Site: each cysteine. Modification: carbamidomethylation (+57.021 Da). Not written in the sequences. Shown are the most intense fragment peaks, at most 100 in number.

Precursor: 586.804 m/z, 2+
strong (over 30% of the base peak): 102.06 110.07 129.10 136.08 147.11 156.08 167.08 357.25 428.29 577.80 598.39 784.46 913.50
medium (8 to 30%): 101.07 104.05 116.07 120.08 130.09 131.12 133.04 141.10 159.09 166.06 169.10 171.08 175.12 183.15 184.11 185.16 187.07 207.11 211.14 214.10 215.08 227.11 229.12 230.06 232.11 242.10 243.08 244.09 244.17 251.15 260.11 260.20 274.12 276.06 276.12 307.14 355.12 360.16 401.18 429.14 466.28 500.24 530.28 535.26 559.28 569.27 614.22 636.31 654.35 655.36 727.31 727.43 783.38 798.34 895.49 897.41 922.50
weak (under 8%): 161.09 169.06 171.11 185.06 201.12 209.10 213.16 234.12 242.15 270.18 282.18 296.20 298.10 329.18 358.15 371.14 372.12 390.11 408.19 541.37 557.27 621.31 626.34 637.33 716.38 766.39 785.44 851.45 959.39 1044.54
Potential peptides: {"QMEGEGIAPIK": "firm"}
Mods: none; Elemental formula: C50H85N13O17S; Intensity explained: 43%; Backbone bonds with an ion: 10 of 10; Taxon: Homo sapiens; Residues the ladder does not order: none
Annotated peaks: 357.25 = y3 | 577.80 = parent-18^2+ | 428.29 = y4 | 147.11 = y1 | 598.39 = y6 | 784.46 = y8 | 129.10 = y1-18 | 913.50 = y9 | 102.06 = imm(E) | 798.34 = b8-18 | 243.08 = b2-17 | 130.09 = y1-17 | 232.11 = a2 | 260.20 = y2 | 242.10 = b2-18 | 244.09 = internal GEG | 727.31 = b7-18 | 101.07 = a1 | 614.22 = b6-18 | 727.43 = y7 | 429.14 = b4-17 | 895.49 = y9-18 | 104.05 = imm(M) | 260.11 = b2 | 282.18 = internal IAP | 1044.54 = y10 | 372.12 = b3-17 | 242.15 = internal GIA | 371.14 = b3-18 | 541.37 = y5
Further peaks fit a co-eluting peptide: CDNFTSSWR (2+), giving 175.12 = y1 | 276.06 = b2 | 390.11 = b3 | 535.26 = y4 | 636.31 = y5 | 783.38 = y6

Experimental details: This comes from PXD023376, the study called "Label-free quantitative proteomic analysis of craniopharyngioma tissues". The sample originates from Homo sapiens. Sample conditions: material: tumor tissue; clinical group: adamantinomatous craniopharyngioma. Digestion was done with trypsin. Instrument: Q Exactive Plus, HCD.